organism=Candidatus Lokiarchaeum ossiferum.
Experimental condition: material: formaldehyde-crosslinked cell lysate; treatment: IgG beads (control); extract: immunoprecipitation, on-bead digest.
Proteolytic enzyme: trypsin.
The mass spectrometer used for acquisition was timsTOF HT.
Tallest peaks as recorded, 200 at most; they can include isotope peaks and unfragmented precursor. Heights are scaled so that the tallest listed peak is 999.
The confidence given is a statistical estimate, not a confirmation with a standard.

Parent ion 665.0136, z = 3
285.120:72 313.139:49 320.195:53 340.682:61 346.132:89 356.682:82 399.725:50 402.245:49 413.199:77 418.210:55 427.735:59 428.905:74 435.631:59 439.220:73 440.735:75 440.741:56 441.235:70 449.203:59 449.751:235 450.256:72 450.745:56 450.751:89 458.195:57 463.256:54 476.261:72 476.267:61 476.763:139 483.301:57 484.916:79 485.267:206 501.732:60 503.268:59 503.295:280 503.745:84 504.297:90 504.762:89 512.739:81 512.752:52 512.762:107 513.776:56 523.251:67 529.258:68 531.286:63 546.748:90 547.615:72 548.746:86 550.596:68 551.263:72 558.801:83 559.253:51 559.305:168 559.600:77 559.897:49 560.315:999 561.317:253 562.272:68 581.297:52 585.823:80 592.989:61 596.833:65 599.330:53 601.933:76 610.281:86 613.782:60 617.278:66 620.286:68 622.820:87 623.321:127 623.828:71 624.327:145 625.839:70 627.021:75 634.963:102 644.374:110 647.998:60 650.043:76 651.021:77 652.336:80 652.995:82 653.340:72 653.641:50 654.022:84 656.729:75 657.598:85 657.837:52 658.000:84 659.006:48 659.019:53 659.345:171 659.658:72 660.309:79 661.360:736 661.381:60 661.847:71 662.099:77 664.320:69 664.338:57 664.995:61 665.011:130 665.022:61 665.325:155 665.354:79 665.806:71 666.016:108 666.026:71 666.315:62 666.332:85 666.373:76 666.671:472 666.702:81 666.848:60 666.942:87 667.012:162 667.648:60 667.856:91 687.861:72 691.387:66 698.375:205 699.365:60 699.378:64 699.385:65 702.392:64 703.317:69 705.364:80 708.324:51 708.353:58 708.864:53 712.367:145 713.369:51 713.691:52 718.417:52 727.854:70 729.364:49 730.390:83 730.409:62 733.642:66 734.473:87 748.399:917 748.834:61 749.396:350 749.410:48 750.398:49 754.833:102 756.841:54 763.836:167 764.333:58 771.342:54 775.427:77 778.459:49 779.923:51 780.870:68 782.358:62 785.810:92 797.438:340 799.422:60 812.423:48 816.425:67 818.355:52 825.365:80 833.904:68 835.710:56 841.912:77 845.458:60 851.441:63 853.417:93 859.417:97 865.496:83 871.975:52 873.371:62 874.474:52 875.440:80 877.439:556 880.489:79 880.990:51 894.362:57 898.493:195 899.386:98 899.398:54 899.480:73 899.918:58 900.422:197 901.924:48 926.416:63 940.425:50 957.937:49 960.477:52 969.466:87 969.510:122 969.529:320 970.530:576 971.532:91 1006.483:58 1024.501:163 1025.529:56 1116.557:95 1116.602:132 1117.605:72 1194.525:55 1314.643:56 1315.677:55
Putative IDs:
1. KIEPTEVTAFESTGTNIR [confident, 99%]
Mods: none
Elemental formula: C86H141N23O31
Share of listed intensity explained: 41%
Cleavages seen: 11 of 17
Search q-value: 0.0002
Taxon: Candidatus Lokiarchaeum
Measured neutral mass: 1992.019 Da
Explained peaks: 340.682: b6-H2O^2+; 402.245: y3; 439.220: y8^2+; 440.735: b8-H2O^2+; 441.235: internal-IEPT; 449.203: internal-TAFE; 449.751: b8^2+; 450.256: b8^2+ iso1; 476.261: b9-H2O^2+; 476.763: b9-NH3^2+; 485.267: b9^2+; 503.295: y4; 503.745: y9-H2O^2+; 504.297: y4 iso1; 512.762: y9^2+; 558.801: b10^2+; 560.315: y5; 561.317: y5 iso1; 623.321: b11^2+; 623.828: b11^2+ iso1; 657.837: b12-H2O^2+; 659.019: precursor-H2O^3+; 659.345: precursor-NH3^3+; 661.360: y6; 665.011: precursor^3+; 666.848: b12^2+; 698.375: b6; 699.378: b6 iso1; 708.353: b13-H2O^2+; 730.390: y7-H2O; 748.399: y7; 749.396: y7 iso1; 750.398: y7 iso2; 797.438: b7; 853.417: b16^2+; 859.417: y8-H2O; 877.439: y8; 880.489: b8-H2O; 898.493: b8; 969.529: b9; 1006.483: y9-H2O; 1024.501: y9; 1116.602: b10; 1117.605: b10 iso1; 1314.643: b12-H2O